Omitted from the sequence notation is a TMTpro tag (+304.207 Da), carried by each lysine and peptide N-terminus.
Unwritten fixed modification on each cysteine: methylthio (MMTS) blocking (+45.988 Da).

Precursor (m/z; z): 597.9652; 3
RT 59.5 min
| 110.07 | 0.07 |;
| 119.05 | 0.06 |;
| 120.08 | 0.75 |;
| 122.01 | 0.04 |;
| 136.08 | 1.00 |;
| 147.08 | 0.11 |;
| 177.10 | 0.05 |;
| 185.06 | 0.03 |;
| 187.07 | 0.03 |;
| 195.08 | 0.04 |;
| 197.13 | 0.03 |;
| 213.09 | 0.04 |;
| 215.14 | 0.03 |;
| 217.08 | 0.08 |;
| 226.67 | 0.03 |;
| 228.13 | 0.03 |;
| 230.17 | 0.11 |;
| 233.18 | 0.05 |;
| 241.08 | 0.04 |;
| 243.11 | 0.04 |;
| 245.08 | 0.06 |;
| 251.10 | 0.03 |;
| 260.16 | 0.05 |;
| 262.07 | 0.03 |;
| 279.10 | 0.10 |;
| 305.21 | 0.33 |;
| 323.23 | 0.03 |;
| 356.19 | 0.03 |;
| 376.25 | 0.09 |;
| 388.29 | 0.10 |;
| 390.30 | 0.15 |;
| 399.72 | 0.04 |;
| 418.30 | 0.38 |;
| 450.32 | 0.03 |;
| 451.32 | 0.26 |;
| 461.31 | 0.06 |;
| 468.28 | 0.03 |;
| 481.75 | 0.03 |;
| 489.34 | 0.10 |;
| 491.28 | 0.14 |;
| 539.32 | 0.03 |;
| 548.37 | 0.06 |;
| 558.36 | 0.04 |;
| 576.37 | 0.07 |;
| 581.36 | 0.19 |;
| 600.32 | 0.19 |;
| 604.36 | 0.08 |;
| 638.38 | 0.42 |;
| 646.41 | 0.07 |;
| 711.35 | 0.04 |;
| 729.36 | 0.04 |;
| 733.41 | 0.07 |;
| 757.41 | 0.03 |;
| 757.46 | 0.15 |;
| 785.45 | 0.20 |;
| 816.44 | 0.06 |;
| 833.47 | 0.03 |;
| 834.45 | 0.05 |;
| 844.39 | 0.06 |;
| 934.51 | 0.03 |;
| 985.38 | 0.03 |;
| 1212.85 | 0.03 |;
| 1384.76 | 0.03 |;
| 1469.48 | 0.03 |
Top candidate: IYGFYDECK (99%)
Formula: C70[13C]14H124N12[15N]4O22S2
Precursor error: -7.3 ppm
Share of listed intensity explained: 66%
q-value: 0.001
Fragment assignments:
136.08: imm. Y
120.08: imm. F
638.38: b3
418.30: b1
305.21: whole tag
451.32: y1
785.45: b4
581.36: b2
600.32: y2
757.46: a4
390.30: a1
279.10: YD internal
217.08: DE-CO internal
245.08: DE internal
844.39: y4
729.36: y3
711.35: y3-H2O
251.10: YD-CO internal

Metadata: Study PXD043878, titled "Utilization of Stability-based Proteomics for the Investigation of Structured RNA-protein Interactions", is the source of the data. Sample source (organism): Homo sapiens. Experimental condition: strain: LNCaP; material: nuclear lysate. Digestion of the proteins employed trypsin. Tandem mass spectra were obtained on Orbitrap Exploris 480 by means of HCD fragmentation.